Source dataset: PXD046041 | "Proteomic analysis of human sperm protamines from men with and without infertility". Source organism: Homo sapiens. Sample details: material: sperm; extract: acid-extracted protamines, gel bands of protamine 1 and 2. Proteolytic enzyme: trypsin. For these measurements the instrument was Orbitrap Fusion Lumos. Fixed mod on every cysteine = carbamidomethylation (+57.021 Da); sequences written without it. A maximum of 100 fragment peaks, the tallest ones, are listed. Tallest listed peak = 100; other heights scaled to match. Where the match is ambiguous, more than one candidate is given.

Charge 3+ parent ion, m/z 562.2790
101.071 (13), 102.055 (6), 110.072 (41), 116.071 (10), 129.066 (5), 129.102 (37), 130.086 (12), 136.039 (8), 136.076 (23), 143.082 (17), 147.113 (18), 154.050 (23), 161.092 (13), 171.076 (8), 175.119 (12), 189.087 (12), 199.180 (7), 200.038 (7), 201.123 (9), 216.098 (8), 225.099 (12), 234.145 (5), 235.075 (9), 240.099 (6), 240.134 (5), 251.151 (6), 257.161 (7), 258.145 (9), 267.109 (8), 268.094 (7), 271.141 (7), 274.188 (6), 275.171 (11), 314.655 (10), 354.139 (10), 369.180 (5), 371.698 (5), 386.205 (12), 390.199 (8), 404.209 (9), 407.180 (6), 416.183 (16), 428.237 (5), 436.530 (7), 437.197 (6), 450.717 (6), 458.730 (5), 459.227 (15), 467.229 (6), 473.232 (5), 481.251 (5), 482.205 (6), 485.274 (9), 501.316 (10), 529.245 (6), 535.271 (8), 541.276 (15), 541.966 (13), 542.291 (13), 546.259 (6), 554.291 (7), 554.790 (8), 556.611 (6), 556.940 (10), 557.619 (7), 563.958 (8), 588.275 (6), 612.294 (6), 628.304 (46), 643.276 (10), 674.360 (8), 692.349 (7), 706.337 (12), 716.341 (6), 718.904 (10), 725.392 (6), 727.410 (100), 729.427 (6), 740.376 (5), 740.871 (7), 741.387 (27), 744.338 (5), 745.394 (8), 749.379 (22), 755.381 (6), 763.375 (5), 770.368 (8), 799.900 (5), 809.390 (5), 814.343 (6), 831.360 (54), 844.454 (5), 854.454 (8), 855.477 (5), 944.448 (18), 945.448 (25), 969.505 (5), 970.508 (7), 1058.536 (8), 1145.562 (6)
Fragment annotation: {"y1 +K": 147.113, "y2 +Q": 275.171, "y3 +E": 404.209, "y4 +H": 541.276, "y4 2+": 271.141, "y5 +S": 628.304, "y5 2+": 314.655, "y6 +L": 741.387, "y8 +DL": 969.505, "b2 +ST": 189.087, "b4 +NR": 459.227, "b5 +E": 588.275, "b6 +Q": 716.341, "b7 +D": 831.360, "b7 2+": 416.183, "b8 +L": 944.448, "y1-H2O": 129.102, "y1-NH3": 130.086, "y2-H2O": 257.161, "y2-NH3": 258.145, "y3-H2O": 386.205, "y12-NH3 2+": 740.376, "b2-H2O": 171.076, "b7-NH3": 814.343, "b7-H2O 2+": 407.180, "a2": 161.092, "p-NH3 3+": 556.611, "internal-SHE": 354.139, "internal-LSHE": 467.229, "imm. Q": 101.071, "imm. E": 102.055, "imm. H": 110.072, "p-NH3 3+ isotope": 556.940}
Sequence: STNREQDLLSHEQK (99%)
Chemical formula: C68H113N23O27; Mass error: -1.5 ppm; Matched intensity: 43%; Backbone bonds with an ion: 11 of 13; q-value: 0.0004; Protein: Semenogelin-1 (SEMG1, P04279); Protein positions: 410-423; Precursor neutral mass: 1683.815 Da